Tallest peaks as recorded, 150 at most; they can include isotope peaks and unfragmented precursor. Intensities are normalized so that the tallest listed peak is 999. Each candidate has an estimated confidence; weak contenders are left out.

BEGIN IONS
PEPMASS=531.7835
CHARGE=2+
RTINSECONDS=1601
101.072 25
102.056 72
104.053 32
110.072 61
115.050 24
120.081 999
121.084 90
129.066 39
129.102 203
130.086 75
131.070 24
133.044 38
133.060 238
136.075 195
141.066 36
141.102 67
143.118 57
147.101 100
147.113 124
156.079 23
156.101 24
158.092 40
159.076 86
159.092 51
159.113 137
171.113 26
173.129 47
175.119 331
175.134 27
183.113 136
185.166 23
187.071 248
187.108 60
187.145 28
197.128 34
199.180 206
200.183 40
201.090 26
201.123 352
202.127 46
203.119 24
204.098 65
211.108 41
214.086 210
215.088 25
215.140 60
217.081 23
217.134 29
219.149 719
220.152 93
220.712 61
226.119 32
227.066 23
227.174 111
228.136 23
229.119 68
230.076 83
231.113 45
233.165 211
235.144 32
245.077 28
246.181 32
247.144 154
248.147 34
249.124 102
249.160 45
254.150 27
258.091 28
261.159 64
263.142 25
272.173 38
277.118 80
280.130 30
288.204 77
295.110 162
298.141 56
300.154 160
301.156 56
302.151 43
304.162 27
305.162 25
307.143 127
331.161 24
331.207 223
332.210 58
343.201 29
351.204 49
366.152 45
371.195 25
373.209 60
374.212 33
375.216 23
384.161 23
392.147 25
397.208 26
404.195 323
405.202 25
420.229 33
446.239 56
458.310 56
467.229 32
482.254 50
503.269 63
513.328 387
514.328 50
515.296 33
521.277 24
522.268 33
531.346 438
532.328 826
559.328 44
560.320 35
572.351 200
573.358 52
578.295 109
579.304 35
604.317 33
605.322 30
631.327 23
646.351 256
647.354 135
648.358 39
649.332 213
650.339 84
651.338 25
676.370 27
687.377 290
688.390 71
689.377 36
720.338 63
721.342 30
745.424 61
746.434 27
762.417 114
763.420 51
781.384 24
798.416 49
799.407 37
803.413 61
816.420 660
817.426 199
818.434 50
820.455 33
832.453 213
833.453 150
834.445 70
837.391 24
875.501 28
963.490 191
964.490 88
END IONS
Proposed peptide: VFEDNGLIR
ID confidence: secure
Mods: none; Chemical formula: C47H75N13O15; Monoisotopic mass: 1061.5506 Da; Error: +1.8 ppm; Precursor neutral mass: 1061.552 Da; Order not shown by the fragments: G6-L7
Assigned peaks:
imm E 102.056
imm F 120.081
imm F 13C 121.084
y1-NH3+ 158.092
y1+ 175.119
a2+ 219.149
a2+ 13C 220.152
b2+ 247.144
b2+ 13C 248.147
y2+ 288.204
int FED 392.147
y4+ 458.310
y8++ 482.254
y5+ 572.351
y5+ 13C 573.358
y6+ 687.377
y7-H2O+ 798.416
y7+ 816.420
y7+ 13C 817.426
y7+ 13C2 818.434
y8+ 963.490
y8+ 13C 964.490

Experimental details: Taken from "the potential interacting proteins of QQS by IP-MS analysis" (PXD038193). Organism: Arabidopsis thaliana. Sample conditions: material: anthers; time: flower stage 12-15; genotype: QQS overexpression (35S:QQS-GFP); extract: anti-GFP immunoprecipitation. Proteins were digested with trypsin. Instrument used: LTQ. Fragmentation used: HCD.